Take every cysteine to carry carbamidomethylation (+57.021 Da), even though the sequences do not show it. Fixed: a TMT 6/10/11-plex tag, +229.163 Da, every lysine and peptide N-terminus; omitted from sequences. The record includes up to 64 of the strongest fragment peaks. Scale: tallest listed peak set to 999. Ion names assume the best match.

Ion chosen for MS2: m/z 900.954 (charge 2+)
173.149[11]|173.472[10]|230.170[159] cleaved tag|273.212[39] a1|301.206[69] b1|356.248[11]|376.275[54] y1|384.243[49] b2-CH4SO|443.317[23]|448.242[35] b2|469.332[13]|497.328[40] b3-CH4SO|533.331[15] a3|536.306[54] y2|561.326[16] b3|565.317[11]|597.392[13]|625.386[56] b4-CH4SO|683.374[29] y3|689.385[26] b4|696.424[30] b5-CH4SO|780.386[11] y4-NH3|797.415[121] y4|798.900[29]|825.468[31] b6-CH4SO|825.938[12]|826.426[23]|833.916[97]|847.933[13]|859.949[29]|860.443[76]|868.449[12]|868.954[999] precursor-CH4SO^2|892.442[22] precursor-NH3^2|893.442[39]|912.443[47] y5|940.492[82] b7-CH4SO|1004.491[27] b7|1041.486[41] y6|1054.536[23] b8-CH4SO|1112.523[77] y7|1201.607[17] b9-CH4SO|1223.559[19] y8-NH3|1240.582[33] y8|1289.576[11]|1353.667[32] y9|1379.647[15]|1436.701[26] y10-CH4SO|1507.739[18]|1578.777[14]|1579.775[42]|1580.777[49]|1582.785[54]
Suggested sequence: AM[Oxidation]LQAEDNFCK (confidence 99%)
Calculated mass: 1799.8952 Da; Cleavages seen: 10 of 10; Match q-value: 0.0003; Protein: Dipeptidyl peptidase 3 (CTHT_0009590, G0S0D1); Position in protein: 582-592; Protein's organism: Chaetomium thermophilum; Residues the ladder does not order: none

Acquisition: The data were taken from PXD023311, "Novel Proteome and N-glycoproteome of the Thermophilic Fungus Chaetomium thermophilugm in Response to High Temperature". Organism: Thermochaetoides thermophila. Conditions of this sample: strain: CGMCC 3.17990; material: mycelium; medium: CCM medium; time: 3 days growth; temperature: 30, 50 and 55 °C mixed in one TMT set; fraction: 13. The protein sample was treated with trypsin for digestion. Recorded with HCD fragmentation (instrument: Q Exactive Plus).